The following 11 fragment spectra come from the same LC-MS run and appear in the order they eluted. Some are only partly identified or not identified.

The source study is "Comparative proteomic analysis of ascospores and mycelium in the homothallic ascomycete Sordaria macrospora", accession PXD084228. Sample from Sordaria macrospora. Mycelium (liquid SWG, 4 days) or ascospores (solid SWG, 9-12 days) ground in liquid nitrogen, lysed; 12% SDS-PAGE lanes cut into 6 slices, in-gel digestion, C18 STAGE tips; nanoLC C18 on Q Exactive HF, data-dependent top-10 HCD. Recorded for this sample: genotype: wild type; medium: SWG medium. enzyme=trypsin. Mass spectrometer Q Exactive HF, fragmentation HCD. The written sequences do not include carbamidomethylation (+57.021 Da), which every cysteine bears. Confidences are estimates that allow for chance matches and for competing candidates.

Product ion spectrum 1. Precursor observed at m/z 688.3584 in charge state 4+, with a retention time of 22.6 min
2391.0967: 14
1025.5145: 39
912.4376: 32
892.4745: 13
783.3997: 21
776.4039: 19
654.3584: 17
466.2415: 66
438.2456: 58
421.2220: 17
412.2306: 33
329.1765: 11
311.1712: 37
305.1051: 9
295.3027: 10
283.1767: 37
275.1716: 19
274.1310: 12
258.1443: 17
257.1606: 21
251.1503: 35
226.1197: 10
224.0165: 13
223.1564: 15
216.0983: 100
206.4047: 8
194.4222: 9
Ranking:
- TNLHPGGVKPQVEHTELEEELHQK as its M+1 isotope (prob. 90%)
Fragment assignments: 275.1716 y2, 412.2306 y3, 654.3584 y5, 783.3997 y6, 912.4376 y7, 216.0983 b2, 466.2415 b4, 776.4039 b8, 257.1606 y2-H2O, 258.1443 y2-NH3, 311.1712 b3-H2O, 438.2456 a4, 223.1564 internal LH-CO, 226.1197 internal PQ, 251.1503 internal LH

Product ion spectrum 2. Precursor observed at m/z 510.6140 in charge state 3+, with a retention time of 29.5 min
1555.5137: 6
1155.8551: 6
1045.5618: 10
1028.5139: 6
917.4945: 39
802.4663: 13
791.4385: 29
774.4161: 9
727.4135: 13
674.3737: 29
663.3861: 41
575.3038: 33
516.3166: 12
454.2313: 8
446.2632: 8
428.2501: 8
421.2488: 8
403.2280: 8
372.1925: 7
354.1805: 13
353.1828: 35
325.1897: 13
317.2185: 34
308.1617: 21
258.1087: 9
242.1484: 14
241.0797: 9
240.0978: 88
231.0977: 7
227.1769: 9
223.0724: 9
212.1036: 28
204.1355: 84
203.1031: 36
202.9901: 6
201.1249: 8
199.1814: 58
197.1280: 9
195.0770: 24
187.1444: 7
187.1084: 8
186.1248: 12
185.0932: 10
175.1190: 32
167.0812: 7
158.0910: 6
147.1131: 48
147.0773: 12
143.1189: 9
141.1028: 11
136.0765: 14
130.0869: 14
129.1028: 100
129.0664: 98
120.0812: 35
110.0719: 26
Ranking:
- EQLIQDKVEELGK as its M+1 isotope (prob. 99%)
Fragment assignments: 147.1131 y1, 204.1355 y2, 317.2185 y3, 446.2632 y4, 575.3038 y5, 674.3737 y6, 802.4663 y7, 917.4945 y8, 1045.5618 y9, 258.1087 b2, 129.1028 y1-H2O, 130.0869 y1-NH3, 186.1248 y2-H2O, 187.1084 y2-NH3, 428.2501 y4-H2O, 240.0978 b2-H2O, 241.0797 b2-NH3, 353.1828 b3-H2O

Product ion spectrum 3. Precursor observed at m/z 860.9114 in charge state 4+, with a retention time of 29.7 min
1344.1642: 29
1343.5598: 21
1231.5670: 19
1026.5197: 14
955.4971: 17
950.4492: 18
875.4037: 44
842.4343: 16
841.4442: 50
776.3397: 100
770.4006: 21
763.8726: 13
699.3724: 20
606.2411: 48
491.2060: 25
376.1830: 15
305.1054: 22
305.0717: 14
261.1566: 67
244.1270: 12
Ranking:
- KLAEEQAANNQEVDPEAQDKGEGLVGIDDDNK as its M+1 isotope (prob. 80%)
- KLAEEQAANN[Deamidated]QEVDPEAQDKGEGLVGIDDDNK (prob. 5%)
A deamidated peptide is hard to tell from a heavier isotope of the unmodified one.
Fragment assignments under the best match: 261.1566 y2, 376.1830 y3, 491.2060 y4, 606.2411 y5, 776.3397 y7, 875.4037 y8, 1231.5670 y12, 950.4492 y18++, 699.3724 b6, 770.4006 b7, 841.4442 b8, 955.4971 b9, 244.1270 y2-NH3

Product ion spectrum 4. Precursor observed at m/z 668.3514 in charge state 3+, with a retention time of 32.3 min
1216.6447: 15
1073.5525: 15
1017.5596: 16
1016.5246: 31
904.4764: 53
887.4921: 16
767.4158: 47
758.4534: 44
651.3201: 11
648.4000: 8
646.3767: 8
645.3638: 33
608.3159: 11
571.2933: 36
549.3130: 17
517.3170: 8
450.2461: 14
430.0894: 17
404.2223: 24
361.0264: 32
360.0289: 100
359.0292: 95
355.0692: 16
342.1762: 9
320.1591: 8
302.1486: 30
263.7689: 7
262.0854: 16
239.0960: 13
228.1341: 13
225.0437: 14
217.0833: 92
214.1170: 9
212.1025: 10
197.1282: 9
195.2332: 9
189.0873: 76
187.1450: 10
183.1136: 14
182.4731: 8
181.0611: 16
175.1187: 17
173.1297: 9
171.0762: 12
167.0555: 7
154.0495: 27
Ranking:
- SELNNEVGAAIHVPPNANR as its M+1 isotope (prob. 80%)
Fragment assignments: 175.1187 y1, 571.2933 y5, 767.4158 y7, 904.4764 y8, 1017.5596 y9, 1216.6447 y12, 217.0833 b2, 651.3201 y6-NH3, 189.0873 a2, 228.1341 internal VGA, 342.1762 internal LNN

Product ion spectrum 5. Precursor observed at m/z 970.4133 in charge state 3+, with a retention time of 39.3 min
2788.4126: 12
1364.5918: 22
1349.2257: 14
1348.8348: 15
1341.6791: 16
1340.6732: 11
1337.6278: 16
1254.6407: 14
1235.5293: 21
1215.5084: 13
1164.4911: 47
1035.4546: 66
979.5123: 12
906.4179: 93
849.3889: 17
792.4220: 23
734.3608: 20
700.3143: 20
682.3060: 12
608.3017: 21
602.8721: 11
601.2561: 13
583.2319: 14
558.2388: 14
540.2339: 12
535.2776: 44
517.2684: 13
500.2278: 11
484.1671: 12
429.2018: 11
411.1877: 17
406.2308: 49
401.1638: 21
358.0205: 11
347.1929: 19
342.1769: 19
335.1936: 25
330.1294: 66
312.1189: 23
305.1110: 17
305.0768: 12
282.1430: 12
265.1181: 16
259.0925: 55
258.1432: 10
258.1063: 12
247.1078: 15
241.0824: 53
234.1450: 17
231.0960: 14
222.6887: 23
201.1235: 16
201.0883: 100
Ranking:
- EVAEEAAEEEGAEAEEAEEGDAQEATSK as its M+1 isotope (prob. 99%)
Fragment assignments: 234.1450 y2, 335.1936 y3, 406.2308 y4, 535.2776 y5, 734.3608 y7, 849.3889 y8, 906.4179 y9, 1035.4546 y10, 1164.4911 y11, 1235.5293 y12, 1364.5918 y13, 429.2018 b4, 558.2388 b5, 700.3143 b7, 1215.5084 b12, 517.2684 y5-H2O, 282.1430 b3-H2O, 411.1877 b4-H2O, 540.2339 b5-H2O, 682.3060 b7-H2O, 201.1235 a2, 201.0883 internal AE, 231.0960 internal EE-CO, 241.0824 internal EE-H2O, 258.1063 internal QE, 259.0925 internal EE, 312.1189 internal AEE-H2O, 330.1294 internal AEE, 401.1638 internal AEEA

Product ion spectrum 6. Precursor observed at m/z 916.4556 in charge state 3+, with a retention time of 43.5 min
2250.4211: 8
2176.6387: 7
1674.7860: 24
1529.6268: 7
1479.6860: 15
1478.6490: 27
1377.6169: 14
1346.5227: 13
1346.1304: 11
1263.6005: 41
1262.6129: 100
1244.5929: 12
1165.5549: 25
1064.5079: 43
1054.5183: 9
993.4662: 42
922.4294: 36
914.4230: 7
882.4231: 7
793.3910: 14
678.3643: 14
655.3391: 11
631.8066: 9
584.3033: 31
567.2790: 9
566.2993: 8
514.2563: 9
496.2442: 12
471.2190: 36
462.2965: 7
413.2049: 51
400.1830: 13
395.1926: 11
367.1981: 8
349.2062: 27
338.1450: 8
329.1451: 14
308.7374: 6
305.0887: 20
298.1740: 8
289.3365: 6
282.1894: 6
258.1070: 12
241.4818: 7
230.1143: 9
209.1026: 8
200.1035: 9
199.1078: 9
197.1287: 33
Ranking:
- AAQEALASTGATPVTDPTAAEDSELTTK as its M+1 isotope (prob. 99%)
Fragment assignments: 349.2062 y3, 462.2965 y4, 678.3643 y6, 793.3910 y7, 922.4294 y8, 993.4662 y9, 1064.5079 y10, 1165.5549 y11, 1262.6129 y12, 631.8066 y12++, 1377.6169 y13, 1674.7860 y16, 400.1830 b4, 471.2190 b5, 584.3033 b6, 655.3391 b7, 1244.5929 y12-H2O, 566.2993 b6-H2O, 567.2790 b6-NH3, 882.4231 b10-H2O, 1054.5183 b12-H2O, 197.1287 internal PV, 199.1078 internal TP, 200.1035 internal AQ, 230.1143 internal TGA, 258.1070 internal QE, 298.1740 internal TPV, 329.1451 internal AQE, 413.2049 internal PVTD

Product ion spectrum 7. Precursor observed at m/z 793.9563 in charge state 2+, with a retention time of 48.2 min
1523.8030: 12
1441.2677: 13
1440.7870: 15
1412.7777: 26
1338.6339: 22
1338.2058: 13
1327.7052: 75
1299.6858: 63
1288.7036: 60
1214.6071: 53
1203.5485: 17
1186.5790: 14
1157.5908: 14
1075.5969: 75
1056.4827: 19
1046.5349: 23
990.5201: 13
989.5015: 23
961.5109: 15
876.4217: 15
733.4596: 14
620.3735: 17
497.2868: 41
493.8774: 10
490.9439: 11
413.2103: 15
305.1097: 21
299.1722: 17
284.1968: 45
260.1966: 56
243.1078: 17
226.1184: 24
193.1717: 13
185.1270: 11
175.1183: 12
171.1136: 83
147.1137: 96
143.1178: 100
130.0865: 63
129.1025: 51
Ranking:
- AVQNVNEVIGPALIK plus a sodium ion in place of a proton (+21.982 Da), site not determined (prob. 90%)
Fragment assignments: 147.1137 y1, 260.1966 y2, 1075.5969 y10, 1288.7036 y12, 171.1136 b2, 299.1722 b3, 413.2103 b4, 876.4217 b8, 989.5015 b9, 1046.5349 b10, 1214.6071 b12, 1327.7052 b13, 1440.7870 b14, 129.1025 y1-H2O, 130.0865 y1-NH3, 143.1178 a2, 961.5109 a9, 185.1270 internal AL, 226.1184 internal GPA, 243.1078 internal QN

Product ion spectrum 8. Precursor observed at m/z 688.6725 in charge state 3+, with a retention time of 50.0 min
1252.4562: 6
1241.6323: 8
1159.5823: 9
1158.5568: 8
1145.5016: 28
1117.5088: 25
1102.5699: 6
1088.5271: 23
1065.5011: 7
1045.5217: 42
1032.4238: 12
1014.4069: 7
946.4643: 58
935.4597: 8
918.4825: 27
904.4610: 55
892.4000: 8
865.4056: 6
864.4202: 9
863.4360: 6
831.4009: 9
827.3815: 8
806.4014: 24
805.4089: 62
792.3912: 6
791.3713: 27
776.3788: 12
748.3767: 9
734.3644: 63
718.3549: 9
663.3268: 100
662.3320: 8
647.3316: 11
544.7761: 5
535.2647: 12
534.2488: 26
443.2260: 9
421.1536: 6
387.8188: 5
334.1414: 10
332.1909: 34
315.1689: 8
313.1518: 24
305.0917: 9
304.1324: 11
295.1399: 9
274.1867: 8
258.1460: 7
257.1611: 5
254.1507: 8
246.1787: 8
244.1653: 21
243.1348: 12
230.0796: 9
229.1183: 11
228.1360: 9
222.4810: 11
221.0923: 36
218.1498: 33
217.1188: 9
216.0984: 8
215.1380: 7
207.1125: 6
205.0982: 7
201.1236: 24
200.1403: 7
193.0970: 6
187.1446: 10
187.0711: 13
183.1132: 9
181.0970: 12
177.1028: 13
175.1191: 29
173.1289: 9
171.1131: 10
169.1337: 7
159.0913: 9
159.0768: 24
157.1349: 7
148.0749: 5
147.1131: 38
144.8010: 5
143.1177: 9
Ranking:
- GFEVVLGDGTPVYCSAHVR as its M+1 isotope (prob. 45%)
Fragment assignments: 175.1191 y1, 274.1867 y2, 892.4000 y7, 1088.5271 y9, 544.7761 y9++, 205.0982 b2, 334.1414 b3, 257.1611 y2-NH3, 177.1028 a2

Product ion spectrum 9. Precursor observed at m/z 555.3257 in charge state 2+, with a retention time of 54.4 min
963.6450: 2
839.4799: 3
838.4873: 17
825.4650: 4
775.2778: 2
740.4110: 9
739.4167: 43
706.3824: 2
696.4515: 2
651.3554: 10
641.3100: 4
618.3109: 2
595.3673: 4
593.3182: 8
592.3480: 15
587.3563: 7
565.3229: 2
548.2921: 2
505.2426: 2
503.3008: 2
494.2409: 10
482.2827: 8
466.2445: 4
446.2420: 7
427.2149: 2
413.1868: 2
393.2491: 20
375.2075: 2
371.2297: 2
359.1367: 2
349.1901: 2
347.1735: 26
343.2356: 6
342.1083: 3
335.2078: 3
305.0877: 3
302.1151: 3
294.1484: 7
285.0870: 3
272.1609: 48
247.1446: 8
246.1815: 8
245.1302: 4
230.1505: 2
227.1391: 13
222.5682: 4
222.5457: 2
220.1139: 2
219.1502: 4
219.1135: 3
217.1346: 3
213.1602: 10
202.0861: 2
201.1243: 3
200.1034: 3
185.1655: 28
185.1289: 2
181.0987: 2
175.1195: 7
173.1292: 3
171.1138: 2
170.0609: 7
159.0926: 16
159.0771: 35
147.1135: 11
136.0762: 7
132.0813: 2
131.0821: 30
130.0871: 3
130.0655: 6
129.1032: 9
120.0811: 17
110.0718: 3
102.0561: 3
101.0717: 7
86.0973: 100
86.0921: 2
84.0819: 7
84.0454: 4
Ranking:
- SALVFAQFVK (prob. 99%)
Fragment assignments: 147.1135 y1, 246.1815 y2, 393.2491 y3, 592.3480 y5, 739.4167 y6, 838.4873 y7, 159.0771 b2, 272.1609 b3, 371.2297 b4, 129.1032 y1-H2O, 130.0871 y1-NH3, 503.3008 y9-NH3++, 131.0821 a2, 343.2356 a4, 185.1289 internal AL, 185.1655 internal LV-CO, 200.1034 internal AQ, 213.1602 internal LV, 219.1135 internal FA, 219.1502 internal VF-CO, 247.1446 internal VF, 347.1735 internal FAQ, 446.2420 internal VFAQ, 494.2409 internal FAQF, 84.0454 imm. Q-NH3, 84.0819 imm. K-NH3, 86.0973 imm. L/I, 101.0717 imm. Q, 120.0811 imm. F

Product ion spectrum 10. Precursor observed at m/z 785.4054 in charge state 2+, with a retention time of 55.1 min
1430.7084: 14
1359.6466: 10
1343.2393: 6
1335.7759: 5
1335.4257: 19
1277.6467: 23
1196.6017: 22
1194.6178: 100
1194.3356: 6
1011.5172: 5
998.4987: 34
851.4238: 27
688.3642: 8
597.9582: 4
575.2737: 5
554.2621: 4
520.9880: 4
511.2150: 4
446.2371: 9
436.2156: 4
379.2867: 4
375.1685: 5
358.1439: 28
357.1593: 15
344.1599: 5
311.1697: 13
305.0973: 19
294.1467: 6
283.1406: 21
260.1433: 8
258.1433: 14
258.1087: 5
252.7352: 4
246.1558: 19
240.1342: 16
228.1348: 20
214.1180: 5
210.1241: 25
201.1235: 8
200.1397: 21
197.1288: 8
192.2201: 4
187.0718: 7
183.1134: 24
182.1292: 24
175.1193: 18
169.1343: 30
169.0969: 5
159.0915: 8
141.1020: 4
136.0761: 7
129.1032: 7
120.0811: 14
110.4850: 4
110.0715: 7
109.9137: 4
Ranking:
- QVM[Oxidation]PVFYLEAEAR as its M+1 isotope (prob. 90%)
Fragment assignments: 175.1193 y1, 246.1558 y2, 446.2371 y4, 575.2737 y5, 688.3642 y6, 851.4238 y7, 998.4987 y8, 1194.6178 y10, 228.1348 b2, 375.1685 b3, 1277.6467 y11-CH4SO, 210.1241 b2-H2O, 311.1697 b3-CH4SO, 357.1593 b3-H2O, 358.1439 b3-NH3, 554.2621 b5-NH3, 200.1397 a2, 169.1343 internal PV-CO, 197.1288 internal PV, 120.0811 imm. F, 136.0761 imm. Y

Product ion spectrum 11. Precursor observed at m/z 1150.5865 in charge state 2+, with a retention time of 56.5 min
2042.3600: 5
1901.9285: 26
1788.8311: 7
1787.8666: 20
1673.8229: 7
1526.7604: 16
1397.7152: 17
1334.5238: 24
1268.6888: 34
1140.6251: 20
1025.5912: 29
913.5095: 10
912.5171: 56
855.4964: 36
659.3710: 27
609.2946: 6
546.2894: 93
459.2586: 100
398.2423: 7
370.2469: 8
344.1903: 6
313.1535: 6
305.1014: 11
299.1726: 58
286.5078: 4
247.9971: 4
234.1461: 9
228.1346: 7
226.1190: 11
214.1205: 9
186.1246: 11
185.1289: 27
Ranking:
- ALNVNGGFEEGADLGPVISPQSK as its M+1 isotope (prob. 98%)
Fragment assignments: 234.1461 y2, 459.2586 y4, 546.2894 y5, 659.3710 y6, 855.4964 y8, 912.5171 y9, 1025.5912 y10, 1140.6251 y11, 1268.6888 y13, 1397.7152 y14, 1526.7604 y15, 1673.8229 y16, 1787.8666 y18, 1901.9285 y19, 185.1289 b2, 299.1726 b3, 398.2423 b4, 344.1903 y3-H2O, 609.2946 b7-NH3, 370.2469 a4, 186.1246 internal NV-CO, 214.1205 internal NV, 226.1190 internal PQ, 228.1346 internal LN, 313.1535 internal SPQ